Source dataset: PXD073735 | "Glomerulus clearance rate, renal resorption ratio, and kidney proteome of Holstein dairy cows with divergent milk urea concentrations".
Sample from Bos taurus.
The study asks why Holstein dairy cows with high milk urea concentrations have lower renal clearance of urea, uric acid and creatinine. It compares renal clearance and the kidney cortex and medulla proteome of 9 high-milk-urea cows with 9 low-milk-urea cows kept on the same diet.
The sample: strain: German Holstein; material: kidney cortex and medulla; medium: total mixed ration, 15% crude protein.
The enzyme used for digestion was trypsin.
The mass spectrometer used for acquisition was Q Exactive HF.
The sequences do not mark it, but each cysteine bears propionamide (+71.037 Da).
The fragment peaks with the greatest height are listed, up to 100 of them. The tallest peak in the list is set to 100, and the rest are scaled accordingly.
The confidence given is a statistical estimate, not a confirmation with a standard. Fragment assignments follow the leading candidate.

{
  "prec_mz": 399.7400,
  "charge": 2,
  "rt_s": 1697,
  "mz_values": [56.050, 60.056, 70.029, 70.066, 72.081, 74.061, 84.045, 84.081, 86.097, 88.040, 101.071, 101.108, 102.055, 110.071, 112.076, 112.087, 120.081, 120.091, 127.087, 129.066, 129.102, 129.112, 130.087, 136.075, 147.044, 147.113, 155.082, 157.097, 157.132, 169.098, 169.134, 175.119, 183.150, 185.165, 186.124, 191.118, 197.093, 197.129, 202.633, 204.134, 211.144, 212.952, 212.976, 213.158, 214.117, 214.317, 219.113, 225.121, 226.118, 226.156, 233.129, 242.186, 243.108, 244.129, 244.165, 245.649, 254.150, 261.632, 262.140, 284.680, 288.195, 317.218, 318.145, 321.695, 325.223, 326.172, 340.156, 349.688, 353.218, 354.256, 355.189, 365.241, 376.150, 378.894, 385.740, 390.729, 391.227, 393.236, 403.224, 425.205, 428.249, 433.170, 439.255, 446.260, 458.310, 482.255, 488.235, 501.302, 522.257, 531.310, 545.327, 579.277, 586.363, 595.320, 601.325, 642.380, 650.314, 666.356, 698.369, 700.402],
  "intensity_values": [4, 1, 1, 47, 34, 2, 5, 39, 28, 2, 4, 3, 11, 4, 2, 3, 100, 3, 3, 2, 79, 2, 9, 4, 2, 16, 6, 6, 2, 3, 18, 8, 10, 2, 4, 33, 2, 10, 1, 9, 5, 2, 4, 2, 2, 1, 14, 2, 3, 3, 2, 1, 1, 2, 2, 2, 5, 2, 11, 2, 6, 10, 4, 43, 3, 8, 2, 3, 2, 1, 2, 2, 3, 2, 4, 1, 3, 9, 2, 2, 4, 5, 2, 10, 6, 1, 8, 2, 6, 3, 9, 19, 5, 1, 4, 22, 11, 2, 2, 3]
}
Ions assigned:
147.113 y1
204.134 y2
317.218 y3
446.260 y4
545.327 y5
642.380 y6
321.695 y6²⁺
254.150 b2
353.218 b3
130.087 y1-NH3
186.124 y2-H2O
428.249 y4-H2O
129.102 a1
226.156 a2
325.223 a3
391.227 precursor-NH3²⁺
169.134 PV-CO internal
197.129 PV internal
326.172 PVE internal
439.255 PVEL internal
70.066 imm(P)
72.081 imm(V)
84.045 imm(E-H2O)
84.081 imm(K-NH3)
86.097 imm(L/I)
101.108 imm(K)
102.055 imm(E)
Proposed peptide: K(+27.99)PVELGK
Match confidence: 0.60
Runners-up: (+27.99)-KPVELGK - 0.30
Neutral mass: 797.465 Da